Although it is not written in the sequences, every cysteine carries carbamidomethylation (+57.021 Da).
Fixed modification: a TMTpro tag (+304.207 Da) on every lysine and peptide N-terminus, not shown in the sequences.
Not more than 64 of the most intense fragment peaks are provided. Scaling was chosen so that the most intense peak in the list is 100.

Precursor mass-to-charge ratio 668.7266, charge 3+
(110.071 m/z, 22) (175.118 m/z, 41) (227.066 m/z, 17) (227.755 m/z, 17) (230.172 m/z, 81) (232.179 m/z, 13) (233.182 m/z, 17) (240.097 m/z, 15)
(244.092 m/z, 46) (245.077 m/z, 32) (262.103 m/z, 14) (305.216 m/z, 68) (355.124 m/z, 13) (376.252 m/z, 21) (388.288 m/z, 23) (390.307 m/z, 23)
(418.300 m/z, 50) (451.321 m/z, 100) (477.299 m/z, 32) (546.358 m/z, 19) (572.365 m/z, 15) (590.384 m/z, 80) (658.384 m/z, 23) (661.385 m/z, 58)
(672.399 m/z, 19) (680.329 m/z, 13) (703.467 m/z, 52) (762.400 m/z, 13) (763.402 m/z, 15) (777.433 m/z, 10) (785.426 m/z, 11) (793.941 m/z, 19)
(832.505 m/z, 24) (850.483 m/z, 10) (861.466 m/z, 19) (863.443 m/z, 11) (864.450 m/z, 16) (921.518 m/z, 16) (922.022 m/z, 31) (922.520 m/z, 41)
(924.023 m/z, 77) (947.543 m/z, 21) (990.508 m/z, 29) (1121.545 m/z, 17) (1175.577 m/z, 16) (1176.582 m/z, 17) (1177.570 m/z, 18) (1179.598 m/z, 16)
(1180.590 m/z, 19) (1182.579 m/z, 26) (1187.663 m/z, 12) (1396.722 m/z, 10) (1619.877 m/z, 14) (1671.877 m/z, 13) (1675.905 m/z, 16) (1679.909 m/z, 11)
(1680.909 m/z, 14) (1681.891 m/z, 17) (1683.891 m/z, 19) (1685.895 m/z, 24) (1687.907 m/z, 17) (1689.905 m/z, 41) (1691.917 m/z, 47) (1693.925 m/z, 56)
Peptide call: LQDAEEMKK (near certain, 99%)
PTMs: only the fixed ones | Precursor mass error: +1.8 ppm | Backbone bonds with an ion: 7 of 8 | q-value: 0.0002 | From protein: Kinesin heavy chain isoform 5C (KIF5C, O60282) | Precursor neutral mass: 2003.158 Da
Peak assignments:
305.216 → tag ion
390.307 → a1+
418.300 → b1+
451.321 → y1+
546.358 → b2+
661.385 → b3+
672.399 → y6++
777.433 → b8++
785.426 → y8-NH3++
793.941 → y8++
861.466 → b5+
990.508 → b6+
1121.545 → b7+

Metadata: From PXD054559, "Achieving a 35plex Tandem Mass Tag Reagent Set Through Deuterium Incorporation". The analysed material came from Homo sapiens. Sample conditions: material: cells. The digest was prepared with trypsin. Spectra were acquired by HCD fragmentation.